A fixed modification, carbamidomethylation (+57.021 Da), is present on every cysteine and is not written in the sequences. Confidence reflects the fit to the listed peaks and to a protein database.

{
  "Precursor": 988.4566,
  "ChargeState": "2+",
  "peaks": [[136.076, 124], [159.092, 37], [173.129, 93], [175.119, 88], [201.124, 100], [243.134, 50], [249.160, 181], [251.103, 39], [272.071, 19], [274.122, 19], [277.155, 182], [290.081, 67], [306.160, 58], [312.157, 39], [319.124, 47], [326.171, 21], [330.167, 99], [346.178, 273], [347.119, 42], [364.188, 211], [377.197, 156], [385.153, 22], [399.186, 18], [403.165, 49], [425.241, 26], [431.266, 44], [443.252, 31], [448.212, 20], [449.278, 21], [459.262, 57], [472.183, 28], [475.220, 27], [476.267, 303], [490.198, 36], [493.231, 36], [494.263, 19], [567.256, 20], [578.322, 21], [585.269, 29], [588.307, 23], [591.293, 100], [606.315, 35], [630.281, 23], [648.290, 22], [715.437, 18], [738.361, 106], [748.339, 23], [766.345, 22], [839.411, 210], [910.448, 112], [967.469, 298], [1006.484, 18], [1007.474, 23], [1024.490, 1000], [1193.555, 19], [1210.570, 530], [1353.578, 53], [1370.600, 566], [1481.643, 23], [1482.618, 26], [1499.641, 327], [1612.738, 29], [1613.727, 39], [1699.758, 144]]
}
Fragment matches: Y immonium = 136.08; W immonium = 159.09; int(SL-CO) = 173.13; y1 = 175.12; int(SL) = 201.12; int(LE) = 243.13; a2 = 249.16; int(YS) = 251.10; int(EC-H2O) = 272.07; b2 = 277.16; int(EC) = 290.08; y2 = 306.16; int(SLE-H2O) = 312.16; int(CW-CO) = 319.12; int(SLE) = 330.17; b3-H2O = 346.18; int(CW) = 347.12; b3 = 364.19; y3 = 377.20; int(LEC-H2O) = 385.15; int(LEC) = 403.17; b4-H2O = 459.26; y4 = 476.27; int(SLEC) = 490.20; int(YSLE) = 493.23; a5 = 578.32; b5-H2O = 588.31; y5 = 591.29; b5 = 606.32; y6 = 738.36; b6-H2O = 748.34; b6 = 766.35; y7 = 839.41; y8 = 910.45; y9 = 967.47; y10-H2O = 1006.48; y10 = 1024.49; y11 = 1210.57; y12-NH3 = 1353.58; y12 = 1370.60; y13-H2O = 1481.64; y13 = 1499.64; y14 = 1612.74; y15 = 1699.76
Putative peptide: LYSLECWGGATFDVAMR
Probability correct: 99%
Competing matches: nothing close
Modifications: only the fixed ones
Chemical formula: C88H130N22O26S2
Theoretical neutral mass: 1974.8968 Da
Mass error: +0.9 ppm
Explained intensity: 93%
Bond coverage: 15 of 16
Organism: Sordaria macrospora
Cleavage: one end was not made by the enzyme

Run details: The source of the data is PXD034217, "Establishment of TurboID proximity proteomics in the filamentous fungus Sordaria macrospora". Derived from Sordaria macrospora. Sample conditions: material: mycelium; medium: Sordaria Westergaard's medium with 50 nM biotin and 40 mg/L arginine; time: 4 days growth; treatment: biotin boost 10 µM, 30 min; extract: biotin affinity purification (Strep-Tactin). The proteins underwent trypsin digestion. The peptides were measured on Q Exactive HF. The peak lists were processed by MaxQuant, which moves fragments of known charge to their 1+ m/z.